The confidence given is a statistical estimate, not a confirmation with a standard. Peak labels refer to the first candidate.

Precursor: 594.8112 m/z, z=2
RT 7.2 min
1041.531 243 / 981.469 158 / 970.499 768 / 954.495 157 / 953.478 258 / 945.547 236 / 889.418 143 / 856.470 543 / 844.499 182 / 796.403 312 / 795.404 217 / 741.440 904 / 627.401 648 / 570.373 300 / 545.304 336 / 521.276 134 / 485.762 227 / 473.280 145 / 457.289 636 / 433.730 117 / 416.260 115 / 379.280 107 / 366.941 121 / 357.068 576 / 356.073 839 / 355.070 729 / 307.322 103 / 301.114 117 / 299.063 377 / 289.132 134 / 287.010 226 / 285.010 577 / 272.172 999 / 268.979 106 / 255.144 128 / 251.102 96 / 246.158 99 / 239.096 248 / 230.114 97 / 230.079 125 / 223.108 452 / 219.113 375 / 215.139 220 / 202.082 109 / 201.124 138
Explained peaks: y2+ = 272.17 | y3+ = 457.29 | y4+ = 570.37 | y5+ = 627.40 | y6+ = 741.44 | y7+ = 856.47 | y8+ = 970.50 | y8++ = 485.76 | y9+ = 1041.53 | y9++ = 521.28 | b2+ = 219.11 | y2-NH3+ = 255.14 | y8-NH3+ = 953.48 | ND-CO internal = 202.08 | ND internal = 230.08 | AND internal = 301.11
Suggested sequence: FANDNGIK[+57.0215]PR
Reliability: fairly confident
Chemical formula: C51H81N17O16 | Backbone bonds with an ion: 8 of 9 | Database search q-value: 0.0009 | From protein: Apolipophorin isoform X1 (LOC113521068, A0A6J1X726) | Position in protein: 489-498 | Species: Galleria mellonella | Neutral mass: 1187.608 Da

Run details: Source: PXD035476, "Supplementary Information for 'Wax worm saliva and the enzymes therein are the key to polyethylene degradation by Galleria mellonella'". Source organism: Galleria mellonella. The sample: material: saliva; time: larva; medium: beeswax. Proteolysis: trypsin. Instrument | Q Exactive HF.